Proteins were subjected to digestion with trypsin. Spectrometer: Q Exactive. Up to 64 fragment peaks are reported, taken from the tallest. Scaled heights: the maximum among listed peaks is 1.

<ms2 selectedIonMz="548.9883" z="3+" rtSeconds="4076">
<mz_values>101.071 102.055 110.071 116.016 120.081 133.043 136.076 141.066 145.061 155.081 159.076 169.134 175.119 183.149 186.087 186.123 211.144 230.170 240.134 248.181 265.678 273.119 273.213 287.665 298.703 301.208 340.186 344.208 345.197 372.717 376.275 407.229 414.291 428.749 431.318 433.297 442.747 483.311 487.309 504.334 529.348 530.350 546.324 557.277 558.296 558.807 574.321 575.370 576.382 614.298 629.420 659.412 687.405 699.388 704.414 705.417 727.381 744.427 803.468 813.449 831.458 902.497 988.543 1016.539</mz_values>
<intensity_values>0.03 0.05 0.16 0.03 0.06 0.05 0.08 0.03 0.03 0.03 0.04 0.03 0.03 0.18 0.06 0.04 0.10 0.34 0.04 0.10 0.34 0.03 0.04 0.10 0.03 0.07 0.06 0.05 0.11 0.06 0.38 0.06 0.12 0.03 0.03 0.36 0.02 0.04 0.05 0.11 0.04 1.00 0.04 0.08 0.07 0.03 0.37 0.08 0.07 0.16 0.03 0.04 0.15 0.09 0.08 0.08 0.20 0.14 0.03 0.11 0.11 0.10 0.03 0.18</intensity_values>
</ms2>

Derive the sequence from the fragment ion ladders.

In neutral form, the 3+ precursor at m/z 548.9883 has a mass of 1643.943 Da.

y series, reading in from the C-terminus, initial value water plus a proton (19.018):
y1 376.275: +357.257 = K(+229.16)
y2 433.297: +57.022 = G
y3 530.350: +97.053 = P
y4 629.420: +99.070 = V
MH+ minus the last y ion: 1015.53 = a stretch that the mass alone does not identify

b series, N-terminal end first, starting from the mass of a proton (1.007):
b1 301.208: +300.201 = A with the terminal +229.16
b2 414.291: +113.083 = L/I
b3 574.321: +160.030 = C(+57.02)
b4 687.405: +113.084 = L/I
b5 744.427: +57.022 = G
b6 831.458: +87.031 = S
b7 902.497: +71.039 = A
b8 1016.539: +114.042 = N

The spectrum is assigned to [+229.1629]-ALC[+57.0215]IGSANVPGK[+229.1629], calculated mass 1643.943 Da. The steps do not tell L from I, so the letters chosen there are not shown by the ladders.

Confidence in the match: 99%
Peaks accounted for:
y3: 530.350
y1: 376.275
b3: 574.321
y2: 433.297
whole tag: 230.170
y3^2: 265.678
b8: 1016.539
b4: 687.405
b5: 744.427
b2: 414.291
b6: 831.458
b6-H2O: 813.449
b7: 902.497
b1: 301.208
internal AN: 186.087
imm(C(cam)): 133.043
internal SA: 159.076
a3: 546.324
a1: 273.213
a4: 659.412
a8: 988.543
internal PG: 155.081
a6: 803.468
internal GS: 145.061
internal SAN: 273.119
internal SA-H2O: 141.066
y4: 629.420